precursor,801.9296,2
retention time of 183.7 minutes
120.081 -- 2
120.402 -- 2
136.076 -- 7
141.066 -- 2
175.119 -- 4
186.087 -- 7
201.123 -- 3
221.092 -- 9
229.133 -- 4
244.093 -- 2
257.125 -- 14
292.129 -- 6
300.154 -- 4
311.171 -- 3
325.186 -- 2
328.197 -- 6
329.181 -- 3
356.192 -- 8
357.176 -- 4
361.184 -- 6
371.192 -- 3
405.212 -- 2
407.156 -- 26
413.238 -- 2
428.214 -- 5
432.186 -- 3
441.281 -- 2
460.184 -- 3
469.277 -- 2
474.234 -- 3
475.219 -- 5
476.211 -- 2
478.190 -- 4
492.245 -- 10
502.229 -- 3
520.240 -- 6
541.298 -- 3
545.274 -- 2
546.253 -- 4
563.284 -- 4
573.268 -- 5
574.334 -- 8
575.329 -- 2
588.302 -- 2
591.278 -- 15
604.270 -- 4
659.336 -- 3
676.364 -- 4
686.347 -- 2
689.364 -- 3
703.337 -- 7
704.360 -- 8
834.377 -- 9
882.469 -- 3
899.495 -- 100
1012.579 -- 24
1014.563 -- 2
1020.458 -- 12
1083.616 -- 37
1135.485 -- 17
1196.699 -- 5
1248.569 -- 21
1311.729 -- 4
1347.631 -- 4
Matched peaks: 175.12 -> y1 +R; 574.33 -> y5; 689.36 -> y6 +D; 899.50 -> y8 +PL; 1012.58 -> y9 +L; 1083.62 -> y10 +A; 1196.70 -> y11 +I; 1311.73 -> y12 +D; 221.09 -> b2 +YG; 292.13 -> b3 +A; 407.16 -> b4 +D; 520.24 -> b5 +I; 591.28 -> b6 +A; 704.36 -> b7 +L; 229.13 -> y2-NH3; 882.47 -> y8-NH3; 502.23 -> b5-H2O; 573.27 -> b6-H2O; 686.35 -> b7-H2O; 492.25 -> a5; 563.28 -> a6; 676.36 -> a7; 201.12 -> internal LS; 244.09 -> internal DQ; 300.15 -> internal ADI; 311.17 -> internal QLS-H2O; 329.18 -> internal QLS; 357.18 -> internal LDQ; 371.19 -> internal ADIA; 413.24 -> internal DIAL; 136.08 -> immonium Y
Possible peptides:
  YGADIALPLDQLSAR, 99%
Elemental formula: C71H115N19O23
Share of listed intensity explained: 65%
Backbone bonds with an ion: 9 of 14
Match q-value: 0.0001

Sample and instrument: Digest: trypsin. Fragmentation by HCD; spectra measured on Q Exactive.